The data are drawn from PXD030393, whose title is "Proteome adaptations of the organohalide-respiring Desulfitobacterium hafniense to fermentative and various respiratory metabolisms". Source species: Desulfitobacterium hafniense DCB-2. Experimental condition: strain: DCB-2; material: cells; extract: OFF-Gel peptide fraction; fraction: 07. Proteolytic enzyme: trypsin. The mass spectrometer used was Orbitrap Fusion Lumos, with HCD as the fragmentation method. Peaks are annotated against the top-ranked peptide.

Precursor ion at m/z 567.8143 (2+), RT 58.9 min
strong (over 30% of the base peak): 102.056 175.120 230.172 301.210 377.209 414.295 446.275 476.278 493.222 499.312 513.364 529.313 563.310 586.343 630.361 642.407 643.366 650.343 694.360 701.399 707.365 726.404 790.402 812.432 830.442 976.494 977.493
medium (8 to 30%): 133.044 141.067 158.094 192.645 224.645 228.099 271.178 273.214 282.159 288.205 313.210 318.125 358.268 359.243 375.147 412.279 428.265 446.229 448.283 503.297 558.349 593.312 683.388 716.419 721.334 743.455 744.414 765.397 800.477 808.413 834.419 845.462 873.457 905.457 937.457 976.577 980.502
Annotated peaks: {"immonium E": 102.056, "immonium C(cam)": 133.044, "y1-NH3": 158.094, "y1": 175.120, "intact tag": 230.172, "a1": 273.214, "b1": 301.210, "y2-NH3": 318.125, "y3-NH3": 375.147, "b2": 414.295, "y4": 493.222, "b3": 513.364, "b4": 642.407, "y6": 721.334, "b5": 743.455, "b6": 800.477, "y7": 834.419}
Best candidate: [+229.1629]-ALVETGC[+57.0215]R - confident
Modifications: a TMT 6/10/11-plex tag on the N-terminus and carbamidomethylation on C7 | Chemical formula: C44[13C]4H84N13[15N]O15S | Monoisotopic mass: 1133.6066 Da | Precursor error: +6.6 ppm | Explained intensity: 27% | Backbone bonds with an ion: 7 of 7 | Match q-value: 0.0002 | Protein match: tRNA-2-methylthio-N(6)-dimethylallyladenosine synthase (miaB, Q24X58) | Order taken from the database: none
Likely also present: [+229.1629]-M[+15.9949]VSSGTEATM[+15.9949]SALR, charge 3, m/z 567.95; its peaks: y2 288.205, y3 359.243, y4 446.275, b2 476.278, b3 563.310, y5 593.312, b4 650.343, y6 694.360, b5 707.365, y7 765.397, b6 808.413, b7 937.457